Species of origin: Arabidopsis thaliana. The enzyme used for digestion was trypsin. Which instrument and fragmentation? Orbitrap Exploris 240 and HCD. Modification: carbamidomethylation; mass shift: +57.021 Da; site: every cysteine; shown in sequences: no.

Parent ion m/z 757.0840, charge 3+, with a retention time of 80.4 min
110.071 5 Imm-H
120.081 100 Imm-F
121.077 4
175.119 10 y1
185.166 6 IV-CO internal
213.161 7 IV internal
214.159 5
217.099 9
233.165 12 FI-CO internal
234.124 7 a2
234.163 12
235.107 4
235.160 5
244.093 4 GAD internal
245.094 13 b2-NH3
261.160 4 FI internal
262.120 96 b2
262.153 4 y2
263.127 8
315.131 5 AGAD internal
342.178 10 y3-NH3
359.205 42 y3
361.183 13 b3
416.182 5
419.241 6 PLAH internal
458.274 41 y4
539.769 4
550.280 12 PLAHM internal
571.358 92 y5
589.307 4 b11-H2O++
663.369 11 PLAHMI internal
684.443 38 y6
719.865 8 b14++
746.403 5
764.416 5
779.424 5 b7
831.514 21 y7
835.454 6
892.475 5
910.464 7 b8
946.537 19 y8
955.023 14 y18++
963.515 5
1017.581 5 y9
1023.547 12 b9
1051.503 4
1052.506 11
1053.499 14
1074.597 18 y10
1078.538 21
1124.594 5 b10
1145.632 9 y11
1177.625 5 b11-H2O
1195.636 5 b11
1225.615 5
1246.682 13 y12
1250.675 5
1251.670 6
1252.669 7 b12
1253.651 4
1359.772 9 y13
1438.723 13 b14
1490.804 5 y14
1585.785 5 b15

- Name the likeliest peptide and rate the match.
  FNVPLAHMITAGADFIIVPSR
Estimated confidence: very high